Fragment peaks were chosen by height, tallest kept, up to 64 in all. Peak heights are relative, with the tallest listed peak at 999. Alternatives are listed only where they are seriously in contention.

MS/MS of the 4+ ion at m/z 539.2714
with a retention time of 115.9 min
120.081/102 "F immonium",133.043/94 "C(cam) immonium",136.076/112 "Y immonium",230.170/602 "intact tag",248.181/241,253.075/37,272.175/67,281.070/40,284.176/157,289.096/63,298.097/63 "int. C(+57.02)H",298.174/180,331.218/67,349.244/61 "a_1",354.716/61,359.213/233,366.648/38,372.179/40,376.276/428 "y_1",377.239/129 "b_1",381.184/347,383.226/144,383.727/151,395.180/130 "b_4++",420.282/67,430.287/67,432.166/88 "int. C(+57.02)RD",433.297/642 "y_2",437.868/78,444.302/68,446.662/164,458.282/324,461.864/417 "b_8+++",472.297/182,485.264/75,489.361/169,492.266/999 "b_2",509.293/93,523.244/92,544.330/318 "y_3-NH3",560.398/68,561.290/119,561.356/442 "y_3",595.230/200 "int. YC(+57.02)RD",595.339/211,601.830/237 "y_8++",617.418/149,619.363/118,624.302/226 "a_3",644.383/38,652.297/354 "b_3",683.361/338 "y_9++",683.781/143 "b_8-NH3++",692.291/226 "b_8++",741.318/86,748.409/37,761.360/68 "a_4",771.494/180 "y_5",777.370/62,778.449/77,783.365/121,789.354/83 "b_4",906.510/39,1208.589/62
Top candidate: (+229.16)-FDC(+57.02)HYC(+57.02)RDPLQGK(+229.16)
Estimated probability: 99%
Molecular formula: C88[13C]8H146N24[15N]2O26S2
Mass error: +0.6 ppm
Matched intensity: 60%
Bonds covered: 9 of 12

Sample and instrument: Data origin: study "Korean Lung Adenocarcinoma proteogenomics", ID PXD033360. Species: Homo sapiens. Cleaved with trypsin. Instrument used: Q Exactive. Fragmentation used: HCD.